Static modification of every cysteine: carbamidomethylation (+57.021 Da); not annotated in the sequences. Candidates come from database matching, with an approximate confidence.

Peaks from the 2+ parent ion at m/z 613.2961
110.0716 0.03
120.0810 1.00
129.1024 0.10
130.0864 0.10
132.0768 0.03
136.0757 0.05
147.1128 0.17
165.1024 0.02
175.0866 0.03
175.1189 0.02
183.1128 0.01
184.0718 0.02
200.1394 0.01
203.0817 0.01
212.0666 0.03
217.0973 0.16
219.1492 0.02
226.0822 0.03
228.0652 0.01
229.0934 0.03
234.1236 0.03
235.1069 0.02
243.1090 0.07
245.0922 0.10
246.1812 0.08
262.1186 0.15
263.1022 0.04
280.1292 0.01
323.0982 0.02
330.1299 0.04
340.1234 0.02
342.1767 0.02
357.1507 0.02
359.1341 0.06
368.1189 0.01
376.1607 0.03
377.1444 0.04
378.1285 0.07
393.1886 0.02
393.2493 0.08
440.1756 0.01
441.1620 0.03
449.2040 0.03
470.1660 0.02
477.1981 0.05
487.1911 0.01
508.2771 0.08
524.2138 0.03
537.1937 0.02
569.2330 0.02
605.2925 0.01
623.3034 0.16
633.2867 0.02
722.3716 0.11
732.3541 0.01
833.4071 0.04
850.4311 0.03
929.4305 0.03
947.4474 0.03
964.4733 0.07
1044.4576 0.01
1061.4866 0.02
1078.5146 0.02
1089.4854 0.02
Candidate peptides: {"FNNQVDDFVK": "99%"}
Modifications: none | Molecular formula: C55H80N14O18 | Error: +0.1 ppm | Intensity explained: 76% | Cleavages seen: 9 of 9 | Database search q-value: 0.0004 | From protein: Protein unc-45 homolog B (LOC118274680, A0A2H1V0Z9)
Assignments: 120.0810 = immonium F, 147.1128 = y1, 623.3034 = y5, 262.1186 = b2, 722.3716 = y6, 245.0922 = b2-17, 130.0864 = y1-17, 129.1024 = y1-18, 393.2493 = y3, 508.2771 = y4, 246.1812 = y2, 378.1285 = int(DDF), 964.4733 = y8, 243.1090 = int(NQ), 359.1341 = b3-17, 477.1981 = int(VDDF), 330.1299 = int(VDD), 833.4071 = y7-17, 263.1022 = int(DF), 234.1236 = a2, 376.1607 = b3, 229.0934 = int(NN), 850.4311 = y7, 947.4474 = y8-17, 357.1507 = int(NNQ), 342.1767 = int(NQV), 1078.5146 = y9, 235.1069 = int(DF-28), 487.1911 = b4-17, 605.2925 = y5-18

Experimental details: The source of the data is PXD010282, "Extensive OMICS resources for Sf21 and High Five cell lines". Species listed for the study: Spodoptera frugiperda and Trichoplusia ni. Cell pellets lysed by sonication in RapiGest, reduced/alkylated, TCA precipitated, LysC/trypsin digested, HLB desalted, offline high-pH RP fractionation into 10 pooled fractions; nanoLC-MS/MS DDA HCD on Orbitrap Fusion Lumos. Experimental condition: strain: Sf21; material: cells; extract: tryptic peptides, high pH reversed-phase prefractionated; method: MaxQuant Andromeda peak list, HCD FTMS. The sample was digested using trypsin. The software merged each recognised isotope cluster into one peak at charge 1.